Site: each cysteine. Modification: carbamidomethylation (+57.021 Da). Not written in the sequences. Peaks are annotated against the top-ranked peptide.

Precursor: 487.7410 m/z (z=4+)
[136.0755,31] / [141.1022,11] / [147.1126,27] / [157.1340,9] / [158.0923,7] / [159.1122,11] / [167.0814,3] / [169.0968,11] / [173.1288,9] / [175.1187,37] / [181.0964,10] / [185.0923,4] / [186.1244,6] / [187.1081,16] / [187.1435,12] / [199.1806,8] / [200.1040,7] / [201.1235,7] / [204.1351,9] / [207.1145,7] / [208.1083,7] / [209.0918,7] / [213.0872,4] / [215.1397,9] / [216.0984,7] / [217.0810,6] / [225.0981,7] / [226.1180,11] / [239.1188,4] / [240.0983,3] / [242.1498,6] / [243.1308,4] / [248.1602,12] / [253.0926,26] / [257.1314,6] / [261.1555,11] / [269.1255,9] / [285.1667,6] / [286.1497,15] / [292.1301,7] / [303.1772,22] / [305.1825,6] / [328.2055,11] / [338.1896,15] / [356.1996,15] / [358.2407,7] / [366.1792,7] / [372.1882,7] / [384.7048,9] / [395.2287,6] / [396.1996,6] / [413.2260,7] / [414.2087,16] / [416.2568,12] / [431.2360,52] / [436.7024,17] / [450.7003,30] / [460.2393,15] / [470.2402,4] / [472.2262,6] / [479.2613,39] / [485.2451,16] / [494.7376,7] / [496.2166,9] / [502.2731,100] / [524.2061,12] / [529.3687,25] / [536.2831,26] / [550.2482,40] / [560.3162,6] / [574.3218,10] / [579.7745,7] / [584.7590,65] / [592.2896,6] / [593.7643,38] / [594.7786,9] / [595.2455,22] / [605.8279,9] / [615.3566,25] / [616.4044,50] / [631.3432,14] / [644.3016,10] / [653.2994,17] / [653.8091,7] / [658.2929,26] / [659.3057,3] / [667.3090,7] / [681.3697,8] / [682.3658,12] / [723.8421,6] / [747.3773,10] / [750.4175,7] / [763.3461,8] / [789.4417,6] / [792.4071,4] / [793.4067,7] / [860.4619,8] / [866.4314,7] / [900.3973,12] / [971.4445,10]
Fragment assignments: 175.1187 -> y1; 303.1772 -> y2; 431.2360 -> y3; 502.2731 -> y4; 615.3566 -> y5; 524.2061 -> b5; 595.2455 -> b6; 900.3973 -> b9; 450.7003 -> b9++; 550.2482 -> b11++; 593.7643 -> b12++; 723.8421 -> b14++; 158.0923 -> y1-NH3; 285.1667 -> y2-H2O; 286.1497 -> y2-NH3; 413.2260 -> y3-H2O; 414.2087 -> y3-NH3; 485.2451 -> y4-NH3; 240.0983 -> b3-H2O; 584.7590 -> b12-H2O++; 658.2929 -> b13-H2O++; 496.2166 -> a5; 141.1022 -> int AP-CO; 169.0968 -> int AP; 200.1040 -> int AQ; 216.0984 -> int QS
Leading candidate: AGEEHAPAHAQSFLAQQR
Probability correct: 0.99
PTMs: none; Calculated monoisotopic mass: 1946.9347 Da; Precursor error: +0.1 ppm; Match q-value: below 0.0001; Protein's organism: Mus musculus; Observed mass: 1946.935 Da; Order taken from the database: A1-H5, P7-H9, A10-Q11

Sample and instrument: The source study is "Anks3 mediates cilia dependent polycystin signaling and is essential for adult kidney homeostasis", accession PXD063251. The sample analysed here came from Mus musculus. Conditions of this sample: strain: Pkd1 flox/flox; Pax8rtTA; TetOCre; material: primary kidney cell culture; extract: anti-Anks3 immunoprecipitate, 75 kDa gel band. The proteins were cleaved with trypsin. Instrument of acquisition: Q Exactive Plus.